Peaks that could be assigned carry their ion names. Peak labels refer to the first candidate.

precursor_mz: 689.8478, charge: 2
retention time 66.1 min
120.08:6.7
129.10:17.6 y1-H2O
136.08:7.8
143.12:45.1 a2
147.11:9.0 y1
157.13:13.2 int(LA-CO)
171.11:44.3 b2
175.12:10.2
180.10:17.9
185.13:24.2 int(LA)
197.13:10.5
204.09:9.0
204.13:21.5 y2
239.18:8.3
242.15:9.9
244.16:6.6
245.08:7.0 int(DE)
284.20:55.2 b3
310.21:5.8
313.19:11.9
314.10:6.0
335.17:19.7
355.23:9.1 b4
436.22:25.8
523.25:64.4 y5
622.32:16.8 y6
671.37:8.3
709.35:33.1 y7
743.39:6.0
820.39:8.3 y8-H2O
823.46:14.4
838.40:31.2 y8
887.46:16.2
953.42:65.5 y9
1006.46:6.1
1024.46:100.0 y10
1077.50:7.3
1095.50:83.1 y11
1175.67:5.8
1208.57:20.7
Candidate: GILAADESVATM(ox)GK (confidence 99%)
Modified residues: oxidation on M12
Chemical formula: C57H99N15O22S
Precursor mass error: +0.0 ppm
Residues whose order the peaks leave open: G1-I2, A10-M12

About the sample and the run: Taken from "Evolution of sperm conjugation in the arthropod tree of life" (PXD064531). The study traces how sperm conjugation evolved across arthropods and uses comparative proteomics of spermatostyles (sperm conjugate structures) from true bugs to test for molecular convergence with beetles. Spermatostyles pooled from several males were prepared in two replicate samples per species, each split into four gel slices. The digesting enzyme was trypsin. Mass spectrometer: Orbitrap Fusion Lumos.